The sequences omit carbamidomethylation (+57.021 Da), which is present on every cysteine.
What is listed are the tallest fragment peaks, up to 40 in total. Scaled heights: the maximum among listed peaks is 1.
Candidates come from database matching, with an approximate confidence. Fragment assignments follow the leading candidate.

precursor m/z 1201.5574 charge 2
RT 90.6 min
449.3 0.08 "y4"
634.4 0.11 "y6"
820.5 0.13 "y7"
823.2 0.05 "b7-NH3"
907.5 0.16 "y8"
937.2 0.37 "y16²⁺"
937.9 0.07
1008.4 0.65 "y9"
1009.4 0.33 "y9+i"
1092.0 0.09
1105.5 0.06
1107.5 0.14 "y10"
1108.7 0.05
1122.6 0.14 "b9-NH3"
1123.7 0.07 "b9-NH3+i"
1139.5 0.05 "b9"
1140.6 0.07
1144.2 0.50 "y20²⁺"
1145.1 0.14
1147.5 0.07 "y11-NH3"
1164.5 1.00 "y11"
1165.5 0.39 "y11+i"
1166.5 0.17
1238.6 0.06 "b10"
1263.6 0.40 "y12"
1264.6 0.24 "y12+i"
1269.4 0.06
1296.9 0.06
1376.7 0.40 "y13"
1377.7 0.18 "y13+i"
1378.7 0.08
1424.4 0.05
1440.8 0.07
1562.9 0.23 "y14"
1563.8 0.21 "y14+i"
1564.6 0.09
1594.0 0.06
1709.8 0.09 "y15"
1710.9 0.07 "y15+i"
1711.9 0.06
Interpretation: DNNADYFWLVGVTSWGKGCGR (99%)
Modified residues: only the fixed ones; Elemental formula: C107H152N30O32S; Calculated mass: 2401.0910 Da; Mass error: +3.9 ppm; Share of listed intensity explained: 84%; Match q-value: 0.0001; Observed mass: 2401.100 Da; Order not shown by the fragments: N2-D5, G16-K17, G18-R21

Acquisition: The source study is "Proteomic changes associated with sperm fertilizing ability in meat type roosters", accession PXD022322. In terms of species, the sample is from Gallus gallus. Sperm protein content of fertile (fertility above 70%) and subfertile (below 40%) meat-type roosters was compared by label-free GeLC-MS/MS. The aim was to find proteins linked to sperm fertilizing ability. Sample conditions: material: spermatozoa. The digest was prepared with trypsin. These spectra were measured on LTQ Orbitrap Velos. Fragment tolerance: 0.5 m/z.